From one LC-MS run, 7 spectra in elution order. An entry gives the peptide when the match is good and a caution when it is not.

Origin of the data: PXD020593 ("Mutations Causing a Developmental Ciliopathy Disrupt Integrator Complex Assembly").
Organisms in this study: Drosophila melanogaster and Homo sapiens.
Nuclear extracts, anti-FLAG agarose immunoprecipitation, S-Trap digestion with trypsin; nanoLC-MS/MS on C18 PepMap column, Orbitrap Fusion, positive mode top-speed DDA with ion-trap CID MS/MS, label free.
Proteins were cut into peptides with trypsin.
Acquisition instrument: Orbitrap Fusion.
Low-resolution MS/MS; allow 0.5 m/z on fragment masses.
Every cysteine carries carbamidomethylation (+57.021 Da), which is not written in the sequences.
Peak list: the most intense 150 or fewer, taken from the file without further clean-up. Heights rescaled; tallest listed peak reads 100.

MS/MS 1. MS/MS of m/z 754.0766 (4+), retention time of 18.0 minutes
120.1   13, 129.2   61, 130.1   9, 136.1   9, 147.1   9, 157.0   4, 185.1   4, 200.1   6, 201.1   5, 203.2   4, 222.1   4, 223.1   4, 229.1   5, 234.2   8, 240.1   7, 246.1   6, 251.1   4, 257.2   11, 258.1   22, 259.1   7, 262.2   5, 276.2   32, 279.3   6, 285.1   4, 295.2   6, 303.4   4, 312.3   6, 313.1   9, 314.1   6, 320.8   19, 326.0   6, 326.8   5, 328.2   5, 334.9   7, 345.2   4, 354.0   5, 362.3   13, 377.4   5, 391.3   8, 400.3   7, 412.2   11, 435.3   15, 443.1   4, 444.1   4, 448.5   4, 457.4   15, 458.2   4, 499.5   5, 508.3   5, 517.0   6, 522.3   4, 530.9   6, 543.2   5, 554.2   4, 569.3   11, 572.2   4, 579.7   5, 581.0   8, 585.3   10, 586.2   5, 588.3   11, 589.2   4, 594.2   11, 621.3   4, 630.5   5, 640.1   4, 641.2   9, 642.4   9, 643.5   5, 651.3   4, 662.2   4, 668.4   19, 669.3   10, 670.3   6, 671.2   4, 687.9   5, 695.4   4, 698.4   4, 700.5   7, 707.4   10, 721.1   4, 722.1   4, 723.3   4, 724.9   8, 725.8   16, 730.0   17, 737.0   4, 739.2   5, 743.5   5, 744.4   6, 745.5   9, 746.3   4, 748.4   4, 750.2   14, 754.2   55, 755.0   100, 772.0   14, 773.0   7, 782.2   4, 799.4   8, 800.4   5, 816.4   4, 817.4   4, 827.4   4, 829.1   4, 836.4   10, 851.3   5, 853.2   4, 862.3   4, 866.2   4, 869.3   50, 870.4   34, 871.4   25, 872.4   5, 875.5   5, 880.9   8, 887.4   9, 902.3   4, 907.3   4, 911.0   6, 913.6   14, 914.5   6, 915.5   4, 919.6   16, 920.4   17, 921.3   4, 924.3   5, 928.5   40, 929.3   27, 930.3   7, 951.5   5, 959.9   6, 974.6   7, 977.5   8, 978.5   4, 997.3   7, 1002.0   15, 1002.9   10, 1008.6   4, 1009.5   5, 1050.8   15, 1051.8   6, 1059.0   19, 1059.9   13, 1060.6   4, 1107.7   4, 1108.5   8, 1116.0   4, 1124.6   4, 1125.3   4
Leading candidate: KKPSQVMNFDS[Phospho]EEEDTAKPMSYDEK - probable
Peak identities:
ion	m/z
y1	147.1
y2	276.2
y3	391.3
y4	554.2
y5	641.2
y7	869.3
y8	997.3
y12++	707.4
y13++	772.0
y14++	836.4
y16++	977.5
y17++	1050.8
b2	257.2
b5	569.3
b6	668.4
b6++	334.9
b7	799.4
b7++	400.3
b8++	457.4
b9	1060.6
b9++	530.9
b10++	588.3
y7-H2O	851.3
y16-H3PO4++	928.5
y18-H3PO4++	1059.0
y19-H3PO4++	1124.6
b2-NH3	240.1
b14-H3PO4++	816.4
b16-H3PO4++	924.3
b17-H3PO4++	959.9
a2	229.1
b2++ or y1-H2O	129.2
b8 or b23+++	913.6
immonium F	120.1
immonium Y	136.1
b6 iso1	669.3
b7 iso1	800.4
y7 iso1	870.4

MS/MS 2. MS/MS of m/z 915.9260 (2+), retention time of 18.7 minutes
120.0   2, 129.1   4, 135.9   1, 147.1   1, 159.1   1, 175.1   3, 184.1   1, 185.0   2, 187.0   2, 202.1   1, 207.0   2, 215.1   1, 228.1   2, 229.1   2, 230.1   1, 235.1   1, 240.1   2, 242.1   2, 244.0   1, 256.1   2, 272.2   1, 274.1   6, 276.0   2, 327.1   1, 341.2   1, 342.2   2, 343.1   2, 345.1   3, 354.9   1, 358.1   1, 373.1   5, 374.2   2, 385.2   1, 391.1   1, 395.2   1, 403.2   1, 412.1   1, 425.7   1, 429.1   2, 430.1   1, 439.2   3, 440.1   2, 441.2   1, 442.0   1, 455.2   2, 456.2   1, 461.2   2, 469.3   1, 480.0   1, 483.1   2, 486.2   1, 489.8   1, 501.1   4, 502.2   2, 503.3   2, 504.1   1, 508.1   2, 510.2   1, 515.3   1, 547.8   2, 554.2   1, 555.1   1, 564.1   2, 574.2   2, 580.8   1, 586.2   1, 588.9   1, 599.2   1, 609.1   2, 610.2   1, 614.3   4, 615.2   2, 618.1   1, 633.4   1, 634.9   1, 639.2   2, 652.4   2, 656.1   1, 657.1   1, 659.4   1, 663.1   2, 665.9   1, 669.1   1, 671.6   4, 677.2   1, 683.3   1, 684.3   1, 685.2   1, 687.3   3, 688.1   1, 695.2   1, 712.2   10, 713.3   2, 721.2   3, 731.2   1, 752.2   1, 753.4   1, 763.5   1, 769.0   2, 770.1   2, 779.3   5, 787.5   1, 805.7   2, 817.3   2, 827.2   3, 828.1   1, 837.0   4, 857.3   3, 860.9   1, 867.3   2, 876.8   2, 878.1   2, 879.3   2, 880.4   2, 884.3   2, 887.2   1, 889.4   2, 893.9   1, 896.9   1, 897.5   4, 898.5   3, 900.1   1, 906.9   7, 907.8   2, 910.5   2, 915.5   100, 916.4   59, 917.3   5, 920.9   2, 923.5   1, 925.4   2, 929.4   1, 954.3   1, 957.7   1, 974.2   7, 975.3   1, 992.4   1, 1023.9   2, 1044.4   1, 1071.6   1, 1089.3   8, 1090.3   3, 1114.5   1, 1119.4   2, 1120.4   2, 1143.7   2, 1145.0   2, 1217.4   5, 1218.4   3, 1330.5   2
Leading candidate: ASDVQIKDFN[Deamidated]GTDYTR - probable
Peak identities:
ion	m/z
y1	175.1
y2	276.0
y3	439.2
y4	554.2
y6	712.2
y7	827.2
y8	974.2
y9	1089.3
y10	1217.4
y11	1330.5
y13++	779.3
y14++	837.0
b2	159.1
b3	274.1
b4	373.1
b5	501.1
b6	614.3
b8	857.3
b10	1119.4
b3-H2O	256.1
b5-H2O	483.1
a6	586.2
prec-H2O++	906.9
immonium F	120.0
immonium Y	135.9
b4 iso1	374.2
b5 iso1	502.2
y6 iso1	713.3
y7 iso1	828.1
y8 iso1	975.3
y9 iso1	1090.3
b10 iso1	1120.4
y10 iso1	1218.4

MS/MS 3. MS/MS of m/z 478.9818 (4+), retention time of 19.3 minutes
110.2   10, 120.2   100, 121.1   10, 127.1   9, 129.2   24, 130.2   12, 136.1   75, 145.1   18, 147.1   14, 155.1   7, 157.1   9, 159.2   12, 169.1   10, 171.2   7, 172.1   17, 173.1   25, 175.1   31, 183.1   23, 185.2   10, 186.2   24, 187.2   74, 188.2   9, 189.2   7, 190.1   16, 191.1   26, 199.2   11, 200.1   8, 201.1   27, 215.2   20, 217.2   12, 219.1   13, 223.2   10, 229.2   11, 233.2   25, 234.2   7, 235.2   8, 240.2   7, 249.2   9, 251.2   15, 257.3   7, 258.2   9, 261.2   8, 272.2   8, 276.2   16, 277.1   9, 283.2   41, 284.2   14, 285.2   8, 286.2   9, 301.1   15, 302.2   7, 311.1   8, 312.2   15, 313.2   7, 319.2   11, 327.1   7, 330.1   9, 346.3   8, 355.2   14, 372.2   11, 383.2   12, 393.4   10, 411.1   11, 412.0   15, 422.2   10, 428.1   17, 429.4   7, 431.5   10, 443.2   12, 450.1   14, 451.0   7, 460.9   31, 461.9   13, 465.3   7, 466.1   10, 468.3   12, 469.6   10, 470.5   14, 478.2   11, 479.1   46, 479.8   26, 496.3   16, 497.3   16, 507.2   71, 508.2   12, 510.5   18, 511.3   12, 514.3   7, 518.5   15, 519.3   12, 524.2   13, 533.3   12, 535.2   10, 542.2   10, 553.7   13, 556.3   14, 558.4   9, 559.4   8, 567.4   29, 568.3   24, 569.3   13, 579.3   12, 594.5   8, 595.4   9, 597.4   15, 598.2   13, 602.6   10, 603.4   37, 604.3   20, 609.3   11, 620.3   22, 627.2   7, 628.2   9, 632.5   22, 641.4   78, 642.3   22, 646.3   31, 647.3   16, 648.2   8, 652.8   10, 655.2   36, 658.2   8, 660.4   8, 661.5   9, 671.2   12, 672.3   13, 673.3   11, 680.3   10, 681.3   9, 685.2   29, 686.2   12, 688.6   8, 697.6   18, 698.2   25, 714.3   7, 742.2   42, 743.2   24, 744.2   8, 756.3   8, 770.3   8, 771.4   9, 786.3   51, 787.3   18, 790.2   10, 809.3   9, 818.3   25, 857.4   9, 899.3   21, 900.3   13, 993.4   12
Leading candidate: N[Deamidated]GQAFLSGTHLTGGGAMHR - probable; else NGQ[Deamidated]AFLSGTHLTGGGAMHR - unlikely
Peak identities (first sequence):
ion	m/z
y1	175.1
y2	312.2
y3	443.2
y4	514.3
y6	628.2
y7	685.2
y8	786.3
y13++	641.4
y15++	771.4
b2	173.1
b3	301.1
b4	372.2
b2-H2O	155.1
y9 or y18++	899.3
immonium F	120.2
y7 iso1	686.2
y8 iso1	787.3

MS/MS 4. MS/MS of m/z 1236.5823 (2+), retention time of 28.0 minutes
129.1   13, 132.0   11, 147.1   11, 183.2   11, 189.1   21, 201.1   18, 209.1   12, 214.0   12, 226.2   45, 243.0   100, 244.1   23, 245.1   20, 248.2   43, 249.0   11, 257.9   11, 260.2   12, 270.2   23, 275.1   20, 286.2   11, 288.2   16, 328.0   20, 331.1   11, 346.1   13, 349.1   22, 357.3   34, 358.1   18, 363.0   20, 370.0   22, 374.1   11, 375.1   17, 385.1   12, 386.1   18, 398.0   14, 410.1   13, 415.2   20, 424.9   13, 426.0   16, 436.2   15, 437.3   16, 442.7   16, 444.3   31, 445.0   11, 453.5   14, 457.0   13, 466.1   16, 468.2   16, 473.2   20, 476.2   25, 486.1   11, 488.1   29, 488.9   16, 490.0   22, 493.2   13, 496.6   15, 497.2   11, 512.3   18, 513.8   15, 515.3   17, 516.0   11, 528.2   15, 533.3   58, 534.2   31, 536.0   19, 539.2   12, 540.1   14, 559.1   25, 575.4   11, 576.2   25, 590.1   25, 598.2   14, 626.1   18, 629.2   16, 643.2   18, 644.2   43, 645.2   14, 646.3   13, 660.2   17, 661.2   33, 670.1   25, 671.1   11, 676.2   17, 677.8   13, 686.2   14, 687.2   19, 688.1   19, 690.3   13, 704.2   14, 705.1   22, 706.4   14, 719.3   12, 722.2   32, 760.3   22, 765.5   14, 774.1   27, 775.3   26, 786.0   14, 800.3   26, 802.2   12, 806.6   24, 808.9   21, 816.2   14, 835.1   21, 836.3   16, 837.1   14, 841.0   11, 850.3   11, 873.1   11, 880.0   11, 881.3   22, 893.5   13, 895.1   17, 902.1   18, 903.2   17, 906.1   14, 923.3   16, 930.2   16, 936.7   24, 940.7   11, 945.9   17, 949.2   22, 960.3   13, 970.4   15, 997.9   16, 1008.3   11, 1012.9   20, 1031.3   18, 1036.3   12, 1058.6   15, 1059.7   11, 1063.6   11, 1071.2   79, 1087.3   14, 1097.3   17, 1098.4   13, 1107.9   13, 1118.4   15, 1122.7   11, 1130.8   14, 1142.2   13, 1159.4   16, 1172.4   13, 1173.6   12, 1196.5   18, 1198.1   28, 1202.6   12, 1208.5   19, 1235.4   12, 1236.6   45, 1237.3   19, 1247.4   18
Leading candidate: NQMNSFLMSTASQQEIQGLDTK isolated at M+1 - probable
Peak identities:
ion	m/z
y1	147.1
y2	248.2
y3	363.0
y4	476.2
y5	533.3
y6	661.2
y9	1031.3
y10	1159.4
b2	243.0
b3	374.1
b4	488.1
b6	722.2
b6-H2O	704.2
b9-NH3	1036.3
a3 or y3-NH3	346.1

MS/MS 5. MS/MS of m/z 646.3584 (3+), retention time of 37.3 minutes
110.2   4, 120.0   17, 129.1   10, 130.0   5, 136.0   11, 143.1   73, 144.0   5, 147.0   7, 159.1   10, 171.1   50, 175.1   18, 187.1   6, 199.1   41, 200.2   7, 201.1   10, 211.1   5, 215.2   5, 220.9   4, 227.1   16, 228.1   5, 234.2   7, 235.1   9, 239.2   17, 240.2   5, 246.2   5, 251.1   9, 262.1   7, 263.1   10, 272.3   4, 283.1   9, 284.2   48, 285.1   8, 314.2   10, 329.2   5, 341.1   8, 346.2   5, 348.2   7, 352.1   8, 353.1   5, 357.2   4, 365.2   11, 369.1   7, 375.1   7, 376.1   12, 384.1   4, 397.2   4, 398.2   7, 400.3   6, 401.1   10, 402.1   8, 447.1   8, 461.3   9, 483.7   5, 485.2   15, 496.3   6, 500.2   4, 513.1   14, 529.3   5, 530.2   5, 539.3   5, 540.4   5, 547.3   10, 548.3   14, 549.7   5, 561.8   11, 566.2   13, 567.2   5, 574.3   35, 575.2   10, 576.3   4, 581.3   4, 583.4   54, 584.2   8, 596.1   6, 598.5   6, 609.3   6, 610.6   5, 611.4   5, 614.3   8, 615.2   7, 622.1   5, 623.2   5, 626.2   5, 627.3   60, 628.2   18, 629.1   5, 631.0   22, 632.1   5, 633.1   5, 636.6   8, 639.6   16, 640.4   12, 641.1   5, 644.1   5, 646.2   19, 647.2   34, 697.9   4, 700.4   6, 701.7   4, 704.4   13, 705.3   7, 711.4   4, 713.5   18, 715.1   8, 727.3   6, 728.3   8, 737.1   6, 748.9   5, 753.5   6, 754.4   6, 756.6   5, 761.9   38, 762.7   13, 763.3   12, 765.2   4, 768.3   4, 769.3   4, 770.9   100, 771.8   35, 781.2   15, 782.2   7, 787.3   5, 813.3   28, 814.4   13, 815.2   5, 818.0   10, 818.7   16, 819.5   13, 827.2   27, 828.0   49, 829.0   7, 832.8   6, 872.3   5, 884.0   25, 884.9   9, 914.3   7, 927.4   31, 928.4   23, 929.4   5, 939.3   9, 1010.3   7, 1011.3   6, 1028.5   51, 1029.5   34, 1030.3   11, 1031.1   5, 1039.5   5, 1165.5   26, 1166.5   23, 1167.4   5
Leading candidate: GLLIN[Deamidated]FIHTNWPELLR - probable; else GLLINFIHTN[Deamidated]WPELLR - unlikely
Localization is not certain.
Peak identities (first sequence):
ion	m/z
y1	175.1
y3	401.1
y3++	201.1
y4	530.2
y5	627.3
y5++	314.2
y6	813.3
y7	927.4
y8	1028.5
y9	1165.5
y9++	583.4
y11++	713.5
y12++	770.9
y14++	884.0
b2	171.1
b3	284.2
b4	397.2
b4++	199.1
y5-H2O	609.3
y9-H2O++	574.3
y12-H2O++	761.9
a2	143.1
b12++ or y11-H2O++	704.4
immonium F	120.0
immonium W	159.1
y5 iso1	628.2
y6 iso1	814.4
y7 iso1	928.4
y8 iso1	1029.5
y9 iso1	1166.5

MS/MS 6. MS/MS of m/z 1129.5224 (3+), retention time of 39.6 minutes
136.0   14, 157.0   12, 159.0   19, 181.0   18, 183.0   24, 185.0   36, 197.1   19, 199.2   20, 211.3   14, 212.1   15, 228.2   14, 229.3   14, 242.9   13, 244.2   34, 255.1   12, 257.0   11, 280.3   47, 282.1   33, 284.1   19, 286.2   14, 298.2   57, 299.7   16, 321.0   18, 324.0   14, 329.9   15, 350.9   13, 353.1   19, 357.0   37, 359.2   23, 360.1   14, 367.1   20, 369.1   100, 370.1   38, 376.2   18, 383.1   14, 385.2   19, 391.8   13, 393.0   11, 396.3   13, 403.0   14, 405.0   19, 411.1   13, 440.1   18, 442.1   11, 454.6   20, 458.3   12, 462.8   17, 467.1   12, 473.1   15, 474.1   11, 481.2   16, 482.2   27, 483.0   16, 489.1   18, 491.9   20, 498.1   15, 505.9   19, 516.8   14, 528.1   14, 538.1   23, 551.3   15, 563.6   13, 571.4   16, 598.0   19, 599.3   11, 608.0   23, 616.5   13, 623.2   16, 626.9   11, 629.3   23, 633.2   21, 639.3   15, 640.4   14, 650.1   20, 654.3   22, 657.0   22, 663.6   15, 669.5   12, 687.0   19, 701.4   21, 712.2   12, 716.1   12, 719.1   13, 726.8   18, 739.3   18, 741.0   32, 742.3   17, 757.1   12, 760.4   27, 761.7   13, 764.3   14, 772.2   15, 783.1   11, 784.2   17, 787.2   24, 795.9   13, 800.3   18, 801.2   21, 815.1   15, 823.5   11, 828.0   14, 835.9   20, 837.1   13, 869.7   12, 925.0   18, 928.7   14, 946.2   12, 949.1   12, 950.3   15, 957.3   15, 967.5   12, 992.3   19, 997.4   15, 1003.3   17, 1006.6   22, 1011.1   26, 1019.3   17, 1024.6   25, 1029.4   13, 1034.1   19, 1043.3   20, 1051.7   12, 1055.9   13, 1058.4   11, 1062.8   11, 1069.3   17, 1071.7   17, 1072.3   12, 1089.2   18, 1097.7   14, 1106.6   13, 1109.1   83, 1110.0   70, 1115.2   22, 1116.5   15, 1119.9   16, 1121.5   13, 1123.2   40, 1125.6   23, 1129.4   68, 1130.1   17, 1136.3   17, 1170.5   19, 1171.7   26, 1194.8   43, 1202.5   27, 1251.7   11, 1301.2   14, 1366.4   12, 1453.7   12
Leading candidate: SPIALGETNDGLPVSICEDVFHCLMFFCR isolated at M+2 - possible
Peak identities:
ion	m/z
y4	629.3
y5	760.4
y8	1170.5
y14++	967.5
y15++	1011.1
y17++	1109.1
y20++	1251.7
b2	185.0
b3	298.2
b4	369.1
b16++	783.1
b3-H2O	280.3
a2 or y1-H2O	157.0
y3 or b5	482.2
prec-H2O+++	1123.2

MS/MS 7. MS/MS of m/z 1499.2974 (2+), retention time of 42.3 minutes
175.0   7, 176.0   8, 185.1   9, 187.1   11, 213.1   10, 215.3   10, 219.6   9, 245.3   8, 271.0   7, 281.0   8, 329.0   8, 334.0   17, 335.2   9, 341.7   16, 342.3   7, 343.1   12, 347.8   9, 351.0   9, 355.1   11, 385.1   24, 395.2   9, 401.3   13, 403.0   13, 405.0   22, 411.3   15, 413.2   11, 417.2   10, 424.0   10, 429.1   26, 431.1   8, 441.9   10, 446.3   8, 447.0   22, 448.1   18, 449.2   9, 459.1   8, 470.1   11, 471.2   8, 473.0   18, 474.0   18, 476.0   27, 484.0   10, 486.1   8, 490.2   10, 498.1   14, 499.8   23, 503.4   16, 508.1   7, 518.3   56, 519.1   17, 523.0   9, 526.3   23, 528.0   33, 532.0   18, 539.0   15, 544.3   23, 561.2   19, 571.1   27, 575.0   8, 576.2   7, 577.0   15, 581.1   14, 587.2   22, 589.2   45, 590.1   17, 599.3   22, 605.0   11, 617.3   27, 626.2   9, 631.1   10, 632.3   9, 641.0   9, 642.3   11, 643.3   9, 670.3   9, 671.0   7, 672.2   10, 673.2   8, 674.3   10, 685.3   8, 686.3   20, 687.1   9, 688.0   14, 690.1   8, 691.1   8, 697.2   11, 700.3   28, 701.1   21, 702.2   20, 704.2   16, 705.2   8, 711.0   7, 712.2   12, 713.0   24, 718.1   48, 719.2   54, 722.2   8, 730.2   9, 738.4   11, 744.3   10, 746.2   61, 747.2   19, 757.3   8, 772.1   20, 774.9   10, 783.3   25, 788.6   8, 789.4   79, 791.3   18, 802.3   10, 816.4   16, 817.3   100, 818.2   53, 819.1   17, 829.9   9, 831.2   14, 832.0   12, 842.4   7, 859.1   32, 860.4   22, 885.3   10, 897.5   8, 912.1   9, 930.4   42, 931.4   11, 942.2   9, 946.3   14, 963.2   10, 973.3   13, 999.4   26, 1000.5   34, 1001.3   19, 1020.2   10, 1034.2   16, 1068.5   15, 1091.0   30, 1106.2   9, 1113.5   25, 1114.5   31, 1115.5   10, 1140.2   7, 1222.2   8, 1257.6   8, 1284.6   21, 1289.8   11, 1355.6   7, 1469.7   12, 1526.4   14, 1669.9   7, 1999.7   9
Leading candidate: AFADALEVIPSTLAENAGLN[Deamidated]PIATVTELR - likely; else AFADALEVIPSTLAEN[Deamidated]AGLNPIATVTELR - unlikely
Localization is not certain.
Peak identities (first sequence):
ion	m/z
y1	175.0
y3	417.2
y4	518.3
y5	617.3
y7	789.4
y12	1284.6
y13	1355.6
y14	1469.7
y16	1669.9
y21++	1091.0
b4	405.0
b5	476.0
b6	589.2
b8	817.3
b9	930.4
y2-NH3	271.0
b5-NH3	459.1
b6-H2O	571.1
a6	561.2
b7-H2O or y6-H2O	700.3
b7 or y6	718.1
y9 or a10	999.4
y10 or b11	1114.5
y4 iso1	519.1
b6 iso1	590.1
b8 iso1	818.2
b9 iso1	931.4